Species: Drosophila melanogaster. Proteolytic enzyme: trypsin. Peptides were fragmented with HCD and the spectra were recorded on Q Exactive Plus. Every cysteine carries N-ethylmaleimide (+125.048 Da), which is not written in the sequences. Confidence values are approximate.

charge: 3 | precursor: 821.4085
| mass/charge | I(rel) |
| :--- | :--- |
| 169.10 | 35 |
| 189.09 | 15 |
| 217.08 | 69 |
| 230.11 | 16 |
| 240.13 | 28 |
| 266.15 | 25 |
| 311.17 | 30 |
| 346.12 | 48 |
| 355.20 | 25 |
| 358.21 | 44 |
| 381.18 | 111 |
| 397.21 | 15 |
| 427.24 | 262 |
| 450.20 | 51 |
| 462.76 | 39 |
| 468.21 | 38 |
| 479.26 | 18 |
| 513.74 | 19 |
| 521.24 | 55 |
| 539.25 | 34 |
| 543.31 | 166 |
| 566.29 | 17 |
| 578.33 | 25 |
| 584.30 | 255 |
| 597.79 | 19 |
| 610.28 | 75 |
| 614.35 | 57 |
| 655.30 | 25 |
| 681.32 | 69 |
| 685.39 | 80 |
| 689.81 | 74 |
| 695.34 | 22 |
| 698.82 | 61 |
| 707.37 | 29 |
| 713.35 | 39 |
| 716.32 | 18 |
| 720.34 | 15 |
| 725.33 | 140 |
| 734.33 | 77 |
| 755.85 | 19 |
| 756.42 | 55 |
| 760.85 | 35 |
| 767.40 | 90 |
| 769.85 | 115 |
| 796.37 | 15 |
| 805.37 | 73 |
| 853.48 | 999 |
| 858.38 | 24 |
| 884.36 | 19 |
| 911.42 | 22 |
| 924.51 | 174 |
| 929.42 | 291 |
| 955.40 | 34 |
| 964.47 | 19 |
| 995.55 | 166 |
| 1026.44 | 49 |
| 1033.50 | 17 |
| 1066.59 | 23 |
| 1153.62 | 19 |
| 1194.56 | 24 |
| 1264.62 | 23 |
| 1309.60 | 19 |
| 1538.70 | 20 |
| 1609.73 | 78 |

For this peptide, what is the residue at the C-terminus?
K, lysine.

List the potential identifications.
SEEPEKSAAPPADSAAAPAAAPAVEK, probability 0.99

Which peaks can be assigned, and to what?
[(169.10, "int(AP)"), (189.09, "a2"), (217.08, "b2"), (230.11, "int(SAA)"), (240.13, "int(AAP)"), (266.15, "int(APP)"), (311.17, "int(AAAP)"), (346.12, "b3"), (355.20, "int(PEK)"), (358.21, "int(KSAA)"), (381.18, "int(PPAD)"), (397.21, "int(PAVE)"), (427.24, "y9++"), (462.76, "y10++"), (468.21, "int(PPADS)"), (479.26, "int(PAAAPA)"), (513.74, "b10++"), (539.25, "int(PPADSA)"), (543.31, "y5"), (584.30, "int(PEKSAA)"), (597.79, "b12++"), (614.35, "y6"), (655.30, "b13++"), (685.39, "y7"), (689.81, "b14-H2O++"), (698.82, "b14++"), (725.33, "b15-H2O++"), (734.33, "b15++"), (756.42, "y8"), (760.85, "b16-H2O++"), (767.40, "y17++"), (769.85, "b16++"), (796.37, "b17-H2O++"), (805.37, "b17++"), (853.48, "y9"), (858.38, "b8"), (911.42, "b9-H2O"), (924.51, "y10"), (929.42, "b9"), (995.55, "y11"), (1066.59, "y12"), (1153.62, "y13"), (1194.56, "b12"), (1309.60, "b13"), (1538.70, "b16"), (1609.73, "b17")]

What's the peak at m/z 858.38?
The ion observed at m/z 858.38 is b8. It represents the first 8 residues (SEEPEKSA), charge 1+.